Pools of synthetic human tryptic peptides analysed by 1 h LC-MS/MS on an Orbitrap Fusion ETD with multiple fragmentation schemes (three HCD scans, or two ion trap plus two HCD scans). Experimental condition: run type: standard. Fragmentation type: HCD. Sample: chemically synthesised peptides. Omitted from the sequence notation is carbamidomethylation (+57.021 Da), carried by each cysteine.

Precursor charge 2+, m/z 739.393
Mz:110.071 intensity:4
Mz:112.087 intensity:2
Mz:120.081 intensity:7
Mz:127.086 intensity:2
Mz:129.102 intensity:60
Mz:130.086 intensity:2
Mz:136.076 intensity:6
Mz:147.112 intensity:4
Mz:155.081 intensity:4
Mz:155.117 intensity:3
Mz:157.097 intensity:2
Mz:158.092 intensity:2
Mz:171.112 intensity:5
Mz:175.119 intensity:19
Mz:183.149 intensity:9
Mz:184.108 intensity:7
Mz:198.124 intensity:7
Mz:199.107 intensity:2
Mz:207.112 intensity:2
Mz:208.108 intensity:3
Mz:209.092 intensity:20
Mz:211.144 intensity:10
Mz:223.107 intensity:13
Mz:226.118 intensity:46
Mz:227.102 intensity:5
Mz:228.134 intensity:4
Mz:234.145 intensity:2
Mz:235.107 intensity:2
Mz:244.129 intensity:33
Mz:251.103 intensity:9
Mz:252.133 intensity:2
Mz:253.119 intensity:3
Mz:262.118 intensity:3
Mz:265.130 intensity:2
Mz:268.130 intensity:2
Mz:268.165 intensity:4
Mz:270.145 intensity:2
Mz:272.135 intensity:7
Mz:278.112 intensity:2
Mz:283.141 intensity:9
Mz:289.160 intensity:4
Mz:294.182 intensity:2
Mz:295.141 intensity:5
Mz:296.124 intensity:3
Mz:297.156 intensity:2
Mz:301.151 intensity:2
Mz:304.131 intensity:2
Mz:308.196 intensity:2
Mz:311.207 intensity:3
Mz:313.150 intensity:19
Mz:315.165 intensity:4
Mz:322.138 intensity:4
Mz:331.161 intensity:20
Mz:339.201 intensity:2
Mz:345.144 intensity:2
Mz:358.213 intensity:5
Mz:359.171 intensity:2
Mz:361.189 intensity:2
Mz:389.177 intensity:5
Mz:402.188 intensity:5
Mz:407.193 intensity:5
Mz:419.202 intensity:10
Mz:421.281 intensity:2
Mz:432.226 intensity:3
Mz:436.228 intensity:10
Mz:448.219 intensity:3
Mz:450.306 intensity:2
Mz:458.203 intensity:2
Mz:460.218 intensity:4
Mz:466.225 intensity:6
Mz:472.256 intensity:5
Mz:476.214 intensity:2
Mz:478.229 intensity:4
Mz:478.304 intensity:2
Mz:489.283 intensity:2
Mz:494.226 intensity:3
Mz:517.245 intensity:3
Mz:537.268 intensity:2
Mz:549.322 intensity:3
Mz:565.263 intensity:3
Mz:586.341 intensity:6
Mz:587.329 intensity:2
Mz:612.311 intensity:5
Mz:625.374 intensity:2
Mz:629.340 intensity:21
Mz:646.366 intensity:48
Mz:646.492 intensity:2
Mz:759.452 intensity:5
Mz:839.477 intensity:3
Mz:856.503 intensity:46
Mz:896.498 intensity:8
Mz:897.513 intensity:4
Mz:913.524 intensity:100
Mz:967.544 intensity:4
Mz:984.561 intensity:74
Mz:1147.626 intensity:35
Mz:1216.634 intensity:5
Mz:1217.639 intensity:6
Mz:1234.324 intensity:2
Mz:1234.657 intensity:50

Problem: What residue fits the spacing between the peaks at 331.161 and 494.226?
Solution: Observed 163.065, residue mass 163.063, matched to tyrosine (Y).

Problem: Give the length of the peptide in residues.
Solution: Length: 13 residues.

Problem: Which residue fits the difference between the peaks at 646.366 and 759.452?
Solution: Gap 113.086: leucine or isoleucine (L/I), residue mass 113.084.

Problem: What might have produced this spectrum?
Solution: DKSYAGPLPIFNR
Match probability: 99%

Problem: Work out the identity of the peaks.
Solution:
y1 175.119
y2 289.160
y3 436.228
y5 646.366
y6 759.452
y7 856.503
y8 913.524
y9 984.561
y10 1147.626
y11 1234.657
b2 244.129
b3 331.161
b4 494.226
b5 565.263
y1-NH3 158.092
y2-NH3 272.135
y3-NH3 419.202
y5-NH3 629.340
y7-NH3 839.477
y8-NH3 896.498
y9-NH3 967.544
y11-NH3 1217.639
b2-H2O 226.118
b2-NH3 227.102
b3-H2O 313.150
b4-H2O 476.214
a5 537.268
internal-GP-CO 127.086
internal-GP 155.081
internal-PL-CO 183.149
internal-YA-CO 207.112
internal-PL 211.144
internal-SY-CO 223.107
internal-YA 235.107
internal-SY 251.103
internal-FN 262.118
internal-GPL 268.165
internal-SYA-H2O 304.131
internal-PLP 308.196
internal-SYA 322.138
internal-AGPL 339.201
internal-PIF 358.213
internal-PLPI 421.281
internal-PIFN 472.256
immonium R-NH3 112.087
immonium F 120.081
immonium Y 136.076

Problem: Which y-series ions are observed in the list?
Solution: y1, y2, y3, y5, y6, y7, y8, y9, y10 and y11.

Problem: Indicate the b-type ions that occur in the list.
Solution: b2, b3, b4 and b5.

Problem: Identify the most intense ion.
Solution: m/z 913.524, ion y8, the last 8 residues (GPLPIFNR), charge 1+.